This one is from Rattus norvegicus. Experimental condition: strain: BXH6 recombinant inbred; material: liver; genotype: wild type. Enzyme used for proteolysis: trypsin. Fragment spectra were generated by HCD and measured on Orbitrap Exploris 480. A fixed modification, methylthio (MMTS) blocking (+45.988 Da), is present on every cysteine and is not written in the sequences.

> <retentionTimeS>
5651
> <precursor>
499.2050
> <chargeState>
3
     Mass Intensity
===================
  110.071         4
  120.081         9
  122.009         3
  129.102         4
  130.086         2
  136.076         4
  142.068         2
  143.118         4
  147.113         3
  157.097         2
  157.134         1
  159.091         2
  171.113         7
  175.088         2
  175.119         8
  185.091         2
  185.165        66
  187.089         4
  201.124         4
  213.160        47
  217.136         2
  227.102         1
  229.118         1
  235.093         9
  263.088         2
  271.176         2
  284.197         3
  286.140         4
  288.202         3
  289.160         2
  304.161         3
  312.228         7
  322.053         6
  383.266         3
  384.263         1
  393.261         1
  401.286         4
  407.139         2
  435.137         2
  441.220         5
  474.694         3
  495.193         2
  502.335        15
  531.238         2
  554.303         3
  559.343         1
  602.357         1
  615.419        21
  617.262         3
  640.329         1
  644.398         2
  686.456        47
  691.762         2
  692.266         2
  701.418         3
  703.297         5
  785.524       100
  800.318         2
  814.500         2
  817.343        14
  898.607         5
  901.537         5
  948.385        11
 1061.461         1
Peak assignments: 175.12 y_1, 304.16 y_2, 441.22 y_3, 554.30 y_4, 703.30 y_5, 817.34 y_6, 948.39 y_7, 474.69 y_7++, 1061.46 y_8, 531.24 y_8++, 617.26 y_10++, 691.76 y_11++, 263.09 b_2, 435.14 b_4, 800.32 y_6-NH3, 235.09 a_2, 407.14 a_4, 110.07 Imm-H, 692.27 y_11++ isotope
Call: LCGDLMNCLHER
Estimated probability: 99%
Next best: none found
Modifications: only the fixed ones; Formula: C58H98N18O18S5; Error: +1.4 ppm; Intensity explained: 17%; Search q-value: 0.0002; From protein: Protein kinase C and casein kinase substrate in neurons 2 protein (Pacsin2, Q9QY17); Protein positions: 37-48
Another precursor seems to contribute: VIVALTLLR (2+, m/z 499.34): 213.16 b_2, 288.20 y_2, 312.23 b_3, 383.27 b_4, 401.29 y_3, 502.34 y_4, 615.42 y_5, 686.46 y_6, 785.52 y_7, 898.61 y_8